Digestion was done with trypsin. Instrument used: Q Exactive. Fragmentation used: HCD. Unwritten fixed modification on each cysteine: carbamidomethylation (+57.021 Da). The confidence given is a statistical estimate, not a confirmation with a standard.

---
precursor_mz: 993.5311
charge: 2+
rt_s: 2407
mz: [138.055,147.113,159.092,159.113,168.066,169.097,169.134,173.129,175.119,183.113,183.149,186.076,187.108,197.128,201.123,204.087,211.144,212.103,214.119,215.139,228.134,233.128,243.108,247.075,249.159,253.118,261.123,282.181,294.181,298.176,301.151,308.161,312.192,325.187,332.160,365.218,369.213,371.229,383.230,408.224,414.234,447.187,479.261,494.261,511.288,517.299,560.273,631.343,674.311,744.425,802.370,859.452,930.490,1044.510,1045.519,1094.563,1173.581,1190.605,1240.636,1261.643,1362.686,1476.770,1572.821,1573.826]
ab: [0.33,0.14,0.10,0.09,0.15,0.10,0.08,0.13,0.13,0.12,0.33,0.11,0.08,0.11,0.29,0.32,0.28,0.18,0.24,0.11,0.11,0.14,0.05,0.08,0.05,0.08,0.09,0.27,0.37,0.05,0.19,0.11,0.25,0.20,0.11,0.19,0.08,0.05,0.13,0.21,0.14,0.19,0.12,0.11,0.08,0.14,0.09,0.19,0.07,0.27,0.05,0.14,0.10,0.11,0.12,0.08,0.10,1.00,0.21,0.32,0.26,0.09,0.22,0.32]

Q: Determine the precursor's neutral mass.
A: Evaluating 2 × (m/z − 1.00728) gives 1985.048 Da.

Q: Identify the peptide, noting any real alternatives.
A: {"LSVNPLTAPYADLNQELK": "very high, 99%"}

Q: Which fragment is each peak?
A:
- y1, 147.113
- y4, 517.299
- y5, 631.343
- y6, 744.425
- y7, 859.452
- y8, 930.490
- y10, 1190.605
- y11, 1261.643
- y12, 1362.686
- y14, 1572.821
- b2, 201.123
- b4, 414.234
- b5, 511.288
- y3-H2O, 371.229
- y10-NH3, 1173.581
- b2-H2O, 183.113
- b3-H2O, 282.181
- b5-NH3, 494.261
- a2, 173.129
- PLT-H2O internal, 294.181
- SVN internal, 301.151
- PLT internal, 312.192
- NPL internal, 325.187
- APY internal, 332.160
- PLTA internal, 383.230
- PYAD internal, 447.187
- PYADL internal, 560.273
- PYADLN internal, 674.311
- y14 13C, 1573.826

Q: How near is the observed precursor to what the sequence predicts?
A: Against the calculated m/z of 993.5308, the error is +0.3 ppm.

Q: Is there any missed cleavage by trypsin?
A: Count: 0.

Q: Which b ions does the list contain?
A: b2, b4 and b5.

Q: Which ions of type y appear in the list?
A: y1, y4, y5, y6, y7, y8, y10, y11, y12 and y14.